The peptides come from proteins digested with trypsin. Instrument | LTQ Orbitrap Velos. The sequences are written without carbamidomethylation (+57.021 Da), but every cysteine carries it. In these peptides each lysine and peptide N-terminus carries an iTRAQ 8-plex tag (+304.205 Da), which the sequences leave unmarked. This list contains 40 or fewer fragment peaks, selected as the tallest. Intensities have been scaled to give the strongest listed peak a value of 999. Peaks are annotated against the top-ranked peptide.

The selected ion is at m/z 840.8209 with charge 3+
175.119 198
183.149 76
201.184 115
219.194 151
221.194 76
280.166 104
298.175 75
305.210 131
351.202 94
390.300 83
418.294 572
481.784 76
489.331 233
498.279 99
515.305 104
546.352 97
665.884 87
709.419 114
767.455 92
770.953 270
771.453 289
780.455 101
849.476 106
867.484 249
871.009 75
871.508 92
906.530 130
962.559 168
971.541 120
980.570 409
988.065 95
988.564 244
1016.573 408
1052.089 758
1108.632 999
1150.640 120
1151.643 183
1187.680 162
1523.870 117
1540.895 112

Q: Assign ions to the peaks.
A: 175.119 = y1 | 515.305 = y4 | 988.564 = y9 | 665.884 = y13^2 | 1540.895 = y15 | 770.953 = y15^2 | 871.009 = y17^2 | 906.530 = y18^2 | 988.065 = y19^2 | 1016.573 = y20^2 | 1052.089 = y21^2 | 418.294 = b1 | 489.331 = b2 | 546.352 = b3 | 709.419 = b4 | 780.455 = b5 | 867.484 = b6 | 980.570 = b7 | 498.279 = y4-NH3 | 767.455 = y7-NH3 | 971.541 = y9-NH3 | 1523.870 = y15-NH3 | 849.476 = b6-H2O | 962.559 = b7-H2O | 390.300 = a1 | 280.166 = int(SIP-H2O) | 298.175 = int(SIP) | 305.210 = cleaved tag | 771.453 = y15^2+i | 871.508 = y17^2+i

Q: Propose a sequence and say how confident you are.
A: LAGYASIPLSAALGFGLVPSRR
ID confidence: very strong, 99%
Could also be: none found

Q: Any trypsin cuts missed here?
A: Count: 1. Location: after R21.

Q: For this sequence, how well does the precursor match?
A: The error is -4.8 ppm relative to the theoretical m/z of 840.8250.